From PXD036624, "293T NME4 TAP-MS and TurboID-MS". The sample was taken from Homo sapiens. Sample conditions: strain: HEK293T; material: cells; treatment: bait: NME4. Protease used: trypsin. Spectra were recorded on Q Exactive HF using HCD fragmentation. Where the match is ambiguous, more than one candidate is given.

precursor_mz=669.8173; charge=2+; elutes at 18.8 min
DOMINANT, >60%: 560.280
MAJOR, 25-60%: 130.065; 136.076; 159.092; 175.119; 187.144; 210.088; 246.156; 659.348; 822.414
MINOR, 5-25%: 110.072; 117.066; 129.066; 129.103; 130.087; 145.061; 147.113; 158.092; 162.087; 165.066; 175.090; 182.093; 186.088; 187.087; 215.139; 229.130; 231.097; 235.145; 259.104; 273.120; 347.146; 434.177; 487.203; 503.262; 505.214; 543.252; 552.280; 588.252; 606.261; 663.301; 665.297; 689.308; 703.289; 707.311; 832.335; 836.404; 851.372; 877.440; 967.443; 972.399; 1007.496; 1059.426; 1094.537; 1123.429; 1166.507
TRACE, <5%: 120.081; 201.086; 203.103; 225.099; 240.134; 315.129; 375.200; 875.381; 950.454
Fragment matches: 110.072 = imm. H, 117.066 = a2, 120.081 = imm. F, 129.103 = y1-18, 130.087 = y1-17, 145.061 = b2, 147.113 = y1, 259.104 = b3, 552.280 = y5, 588.252 = b11-17(2+), 836.404 = y7, 967.443 = y8
Putative peptide: SGNIMFHSFGNK
Estimated confidence: very likely
PTMs: none | Monoisotopic mass: 1337.6187 Da | Error: +1.0 ppm | Species: Homo sapiens | Neutral mass: 1337.620 Da | Residues the ladder does not order: S1-G2, F6-H7, S8-N11